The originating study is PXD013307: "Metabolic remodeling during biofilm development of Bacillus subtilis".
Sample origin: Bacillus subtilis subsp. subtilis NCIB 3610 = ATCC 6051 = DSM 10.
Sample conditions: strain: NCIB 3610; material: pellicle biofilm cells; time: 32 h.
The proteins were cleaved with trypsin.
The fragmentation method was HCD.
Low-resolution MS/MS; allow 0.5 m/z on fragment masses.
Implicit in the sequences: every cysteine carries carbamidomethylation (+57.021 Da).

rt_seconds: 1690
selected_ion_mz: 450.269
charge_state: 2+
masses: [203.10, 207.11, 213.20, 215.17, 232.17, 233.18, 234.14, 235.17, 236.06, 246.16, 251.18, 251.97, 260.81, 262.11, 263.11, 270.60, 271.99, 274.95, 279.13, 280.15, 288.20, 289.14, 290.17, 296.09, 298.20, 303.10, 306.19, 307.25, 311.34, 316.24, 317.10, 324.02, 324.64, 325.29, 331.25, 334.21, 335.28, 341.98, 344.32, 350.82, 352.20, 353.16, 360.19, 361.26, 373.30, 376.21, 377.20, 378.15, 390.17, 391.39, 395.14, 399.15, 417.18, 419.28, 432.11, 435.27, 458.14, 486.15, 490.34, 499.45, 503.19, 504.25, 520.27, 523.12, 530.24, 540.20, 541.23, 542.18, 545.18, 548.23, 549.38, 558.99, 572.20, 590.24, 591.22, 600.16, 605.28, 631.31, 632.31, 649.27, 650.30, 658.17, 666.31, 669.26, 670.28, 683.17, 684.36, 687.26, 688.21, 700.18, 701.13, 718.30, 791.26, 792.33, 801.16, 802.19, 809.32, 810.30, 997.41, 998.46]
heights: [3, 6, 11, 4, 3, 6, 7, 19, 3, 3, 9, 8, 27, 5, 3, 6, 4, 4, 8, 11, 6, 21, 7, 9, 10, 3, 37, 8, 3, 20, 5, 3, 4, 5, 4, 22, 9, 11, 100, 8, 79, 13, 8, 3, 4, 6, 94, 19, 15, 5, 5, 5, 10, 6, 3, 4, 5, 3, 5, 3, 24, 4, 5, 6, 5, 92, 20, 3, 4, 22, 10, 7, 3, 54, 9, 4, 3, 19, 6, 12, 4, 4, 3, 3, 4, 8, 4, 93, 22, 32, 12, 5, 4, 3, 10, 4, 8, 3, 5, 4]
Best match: VIPSITNR 0.95
Chemical formula: C39H70N12O12
Matched intensity: 28%
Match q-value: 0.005
Protein's organism: Bacillus subtilis
Observed mass: 898.523 Da
Stretches of unproven order: V1-I2, N7-R8
Identified fragments: 344.32 is y6++ | 687.26 is y6 | 590.24 is y5 | 503.19 is y4 | 688.21 is y6 iso1 | 289.14 is y2 | 390.17 is y3 | 213.20 is b2 | 591.22 is y5 iso1 | 504.25 is y4 iso1 | 670.28 is y6-NH3